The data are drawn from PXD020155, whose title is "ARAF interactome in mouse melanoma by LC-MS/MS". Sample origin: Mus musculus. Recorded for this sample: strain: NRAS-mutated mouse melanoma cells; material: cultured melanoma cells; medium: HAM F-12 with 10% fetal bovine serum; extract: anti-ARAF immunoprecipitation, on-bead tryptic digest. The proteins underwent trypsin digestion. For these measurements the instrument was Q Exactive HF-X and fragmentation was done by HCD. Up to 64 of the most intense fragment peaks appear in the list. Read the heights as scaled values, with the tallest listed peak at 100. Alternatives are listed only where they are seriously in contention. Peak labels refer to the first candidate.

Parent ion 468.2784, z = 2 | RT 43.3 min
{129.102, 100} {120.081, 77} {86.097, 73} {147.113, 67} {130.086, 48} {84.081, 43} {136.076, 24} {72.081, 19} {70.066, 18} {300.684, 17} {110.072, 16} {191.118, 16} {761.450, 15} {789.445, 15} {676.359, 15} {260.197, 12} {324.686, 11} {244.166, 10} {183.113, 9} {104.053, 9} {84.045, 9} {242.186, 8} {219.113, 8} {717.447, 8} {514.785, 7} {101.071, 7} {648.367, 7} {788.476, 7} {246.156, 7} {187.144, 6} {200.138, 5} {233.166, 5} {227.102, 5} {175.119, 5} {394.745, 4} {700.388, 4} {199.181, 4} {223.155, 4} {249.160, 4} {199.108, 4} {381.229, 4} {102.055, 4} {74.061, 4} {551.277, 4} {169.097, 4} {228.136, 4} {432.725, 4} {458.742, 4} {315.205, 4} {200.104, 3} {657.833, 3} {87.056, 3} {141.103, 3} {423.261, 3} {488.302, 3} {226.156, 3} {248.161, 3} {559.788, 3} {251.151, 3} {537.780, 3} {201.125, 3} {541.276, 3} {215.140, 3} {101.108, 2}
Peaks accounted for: y1 at 147.113, y2 at 260.197, y6 at 717.447, y7 at 788.476, y7 2+ at 394.745, b2 at 219.113, b4 at 488.302, b6 at 676.359, b7 at 789.445, y1-H2O at 129.102, y1-NH3 at 130.086, y2-H2O at 242.186, a2 at 191.118, a6 at 648.367, a7 at 761.450, immonium K-NH3 at 84.081, immonium L/I at 86.097, immonium K at 101.108, immonium M at 104.053, immonium F at 120.081
Peptide: FAIRGMLK
Match probability: 99%
Close rivals: none close
Mods: none | Formula: C43H74N12O9S | Monoisotopic mass: 934.5422 Da | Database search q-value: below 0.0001 | Species: Mus musculus | Measured neutral mass: 934.542 Da